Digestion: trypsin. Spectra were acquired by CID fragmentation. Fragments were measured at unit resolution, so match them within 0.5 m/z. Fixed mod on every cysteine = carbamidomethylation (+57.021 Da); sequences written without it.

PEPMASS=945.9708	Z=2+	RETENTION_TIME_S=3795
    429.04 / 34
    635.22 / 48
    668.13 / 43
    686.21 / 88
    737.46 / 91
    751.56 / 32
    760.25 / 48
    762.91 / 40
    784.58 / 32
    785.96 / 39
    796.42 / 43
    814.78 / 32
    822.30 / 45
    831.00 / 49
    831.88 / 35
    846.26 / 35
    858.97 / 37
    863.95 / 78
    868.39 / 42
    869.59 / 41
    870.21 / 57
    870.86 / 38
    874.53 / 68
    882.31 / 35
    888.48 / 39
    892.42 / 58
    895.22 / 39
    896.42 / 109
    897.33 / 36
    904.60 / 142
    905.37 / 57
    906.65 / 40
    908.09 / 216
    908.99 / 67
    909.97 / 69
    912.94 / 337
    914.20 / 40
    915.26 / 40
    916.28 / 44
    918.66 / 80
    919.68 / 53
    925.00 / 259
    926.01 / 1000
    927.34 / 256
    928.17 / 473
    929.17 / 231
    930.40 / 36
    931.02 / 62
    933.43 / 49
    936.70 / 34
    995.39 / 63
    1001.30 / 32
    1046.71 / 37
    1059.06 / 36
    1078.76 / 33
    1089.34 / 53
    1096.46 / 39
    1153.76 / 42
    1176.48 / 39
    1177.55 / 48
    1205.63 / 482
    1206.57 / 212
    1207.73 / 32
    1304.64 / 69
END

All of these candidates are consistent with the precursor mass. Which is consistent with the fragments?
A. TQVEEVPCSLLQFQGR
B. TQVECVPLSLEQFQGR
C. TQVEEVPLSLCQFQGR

Best fit: C

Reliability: very strong, 99%
Peak assignments: {"635.22": "y5", "995.39": "y8", "1205.63": "y10", "1304.64": "y11", "686.21": "b6", "896.42": "b8", "1096.46": "b10", "868.39": "a8", "897.33": "b8 iso1", "1206.57": "y10 iso1"}